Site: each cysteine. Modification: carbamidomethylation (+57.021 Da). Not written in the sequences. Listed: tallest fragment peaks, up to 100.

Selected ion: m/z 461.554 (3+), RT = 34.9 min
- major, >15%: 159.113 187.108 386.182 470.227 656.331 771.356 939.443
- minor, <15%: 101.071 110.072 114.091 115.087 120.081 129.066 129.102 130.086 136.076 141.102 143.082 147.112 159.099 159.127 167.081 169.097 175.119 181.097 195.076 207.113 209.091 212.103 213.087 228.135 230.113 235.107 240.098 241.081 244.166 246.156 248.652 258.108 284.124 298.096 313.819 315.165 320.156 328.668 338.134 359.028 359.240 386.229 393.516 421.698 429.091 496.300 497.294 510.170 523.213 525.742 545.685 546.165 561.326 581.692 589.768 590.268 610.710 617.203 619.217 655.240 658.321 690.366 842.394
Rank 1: SVQEPAN[Deamidated]CHLAR
Probability: 0.99
Calculated monoisotopic mass: 1381.6408 Da
Source protein: Serotransferrin (TF, F7DHR8)
Observed mass: 1381.640 Da
Order not shown by the fragments: S1-V2
Peak identities: 175.119 is y1 +R; 246.156 is y2 +A; 359.240 is y3 +L; 496.300 is y4 +H; 248.652 is y4^2; 656.331 is y5 +C; 328.668 is y5^2; 771.356 is y6 +N[Deamidated]; 386.182 is y6^2; 842.394 is y7 +A; 421.698 is y7^2; 939.443 is y8 +P; 470.227 is y8^2; 187.108 is b2 +SV; 315.165 is b3 +Q; 320.156 is y5-17^2; 525.742 is y9-18^2; 589.768 is y10-18^2; 590.268 is y10-17^2; 169.097 is b2-18; 159.113 is a2; 228.135 is VQ internal; 230.113 is QE-28 internal; 240.098 is QE-18 internal; 258.108 is QE internal; 284.124 is PAN[Deamidated] internal; 298.096 is CH internal; 101.071 is imm(Q); 110.072 is imm(H)

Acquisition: The origin of the sample is Macaca mulatta. The sample: material: cerebrospinal fluid. The peptides come from proteins digested with trypsin. Acquisition details: instrument Q Exactive, fragmentation HCD.